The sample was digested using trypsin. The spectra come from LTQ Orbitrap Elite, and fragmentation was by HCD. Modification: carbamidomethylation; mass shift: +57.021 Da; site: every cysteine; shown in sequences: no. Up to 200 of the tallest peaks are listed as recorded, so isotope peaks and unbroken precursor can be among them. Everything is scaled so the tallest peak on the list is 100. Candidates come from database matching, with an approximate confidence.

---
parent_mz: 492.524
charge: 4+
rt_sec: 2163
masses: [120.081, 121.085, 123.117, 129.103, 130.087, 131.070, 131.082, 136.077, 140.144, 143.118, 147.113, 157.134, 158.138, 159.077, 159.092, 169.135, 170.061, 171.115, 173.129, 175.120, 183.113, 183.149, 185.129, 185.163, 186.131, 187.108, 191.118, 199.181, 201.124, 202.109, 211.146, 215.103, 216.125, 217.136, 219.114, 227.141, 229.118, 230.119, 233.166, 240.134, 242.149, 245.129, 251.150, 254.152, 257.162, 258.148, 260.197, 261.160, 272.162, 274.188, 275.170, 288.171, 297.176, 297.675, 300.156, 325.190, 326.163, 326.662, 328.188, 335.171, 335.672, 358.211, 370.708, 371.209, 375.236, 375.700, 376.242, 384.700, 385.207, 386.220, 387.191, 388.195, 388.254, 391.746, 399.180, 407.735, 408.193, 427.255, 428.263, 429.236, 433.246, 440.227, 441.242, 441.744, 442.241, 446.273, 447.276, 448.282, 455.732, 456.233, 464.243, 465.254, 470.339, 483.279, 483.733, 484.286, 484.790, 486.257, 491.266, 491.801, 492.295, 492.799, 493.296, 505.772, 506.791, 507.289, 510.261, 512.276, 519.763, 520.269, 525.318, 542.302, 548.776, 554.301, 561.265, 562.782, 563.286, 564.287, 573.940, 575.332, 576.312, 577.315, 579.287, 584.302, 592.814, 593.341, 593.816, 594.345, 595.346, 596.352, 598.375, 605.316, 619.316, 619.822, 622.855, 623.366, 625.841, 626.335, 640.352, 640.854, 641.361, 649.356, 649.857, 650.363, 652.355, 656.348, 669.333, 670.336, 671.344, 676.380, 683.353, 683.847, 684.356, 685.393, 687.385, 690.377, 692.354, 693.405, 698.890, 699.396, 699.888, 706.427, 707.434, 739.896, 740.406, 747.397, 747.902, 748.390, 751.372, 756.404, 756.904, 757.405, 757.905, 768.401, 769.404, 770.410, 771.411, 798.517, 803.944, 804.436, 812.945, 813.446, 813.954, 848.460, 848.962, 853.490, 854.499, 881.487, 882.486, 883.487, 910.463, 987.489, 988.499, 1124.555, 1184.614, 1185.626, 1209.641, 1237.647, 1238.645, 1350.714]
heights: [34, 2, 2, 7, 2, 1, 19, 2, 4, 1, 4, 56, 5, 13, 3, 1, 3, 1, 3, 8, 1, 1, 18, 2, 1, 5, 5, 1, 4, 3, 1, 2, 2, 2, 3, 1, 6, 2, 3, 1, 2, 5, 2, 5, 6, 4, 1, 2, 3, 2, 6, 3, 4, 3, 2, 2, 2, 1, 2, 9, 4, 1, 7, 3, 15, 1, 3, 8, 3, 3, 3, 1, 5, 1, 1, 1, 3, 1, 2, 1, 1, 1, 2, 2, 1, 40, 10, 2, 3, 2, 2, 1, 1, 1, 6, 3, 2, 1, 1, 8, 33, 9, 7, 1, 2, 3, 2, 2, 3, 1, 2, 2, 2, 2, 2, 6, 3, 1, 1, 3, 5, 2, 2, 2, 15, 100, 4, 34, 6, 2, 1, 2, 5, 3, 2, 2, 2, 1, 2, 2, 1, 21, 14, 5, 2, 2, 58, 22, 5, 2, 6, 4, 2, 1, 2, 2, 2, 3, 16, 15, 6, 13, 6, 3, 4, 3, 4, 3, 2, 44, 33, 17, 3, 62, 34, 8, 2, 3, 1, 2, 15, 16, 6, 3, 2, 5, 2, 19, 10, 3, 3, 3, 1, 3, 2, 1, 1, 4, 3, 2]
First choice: ALSAIDVIGDRYPAHLQK [99%]
Modified residues: none
Theoretical neutral mass: 1966.0636 Da
Explained intensity: 31%
Cleavages seen: 13 of 17
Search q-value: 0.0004
Peak identities: [(129.103, "y1-H2O"), (130.087, "y1-NH3"), (136.077, "immonium Y"), (147.113, "y1"), (157.134, "a2"), (158.138, "a2 isotope"), (185.129, "b2"), (186.131, "b2 isotope"), (254.152, "b3-H2O"), (257.162, "y2-H2O"), (258.148, "y2-NH3"), (272.162, "b3"), (275.170, "y2"), (300.156, "int AID"), (325.190, "b4-H2O"), (328.188, "int IDV"), (385.207, "int DVIG"), (387.191, "int SAID"), (388.195, "int SAID isotope"), (388.254, "y3"), (442.241, "int IGDR"), (506.791, "y8++"), (525.318, "y4"), (542.302, "y14+++"), (584.302, "y10-NH3++"), (592.814, "y10++"), (640.352, "y11-H2O++"), (640.854, "y11-H2O++ isotope"), (641.361, "y11-H2O++ 2nd isotope"), (649.356, "y11++"), (649.857, "y11++ isotope"), (650.363, "y11++ 2nd isotope"), (676.380, "y6-NH3"), (690.377, "y12-NH3++"), (693.405, "y6"), (698.890, "y12++"), (699.396, "y12++ isotope"), (747.397, "y13-H2O++"), (747.902, "y13-H2O++ isotope"), (756.404, "y13++"), (756.904, "y13++ isotope"), (757.405, "y13++ 2nd isotope"), (757.905, "y13++ 3rd isotope"), (803.944, "y14-H2O++"), (804.436, "y14-NH3++"), (812.945, "y14++"), (813.446, "y14++ isotope"), (813.954, "y14++ 2nd isotope"), (848.460, "y15++"), (848.962, "y15++ isotope"), (1184.614, "y10"), (1185.626, "y10 isotope")]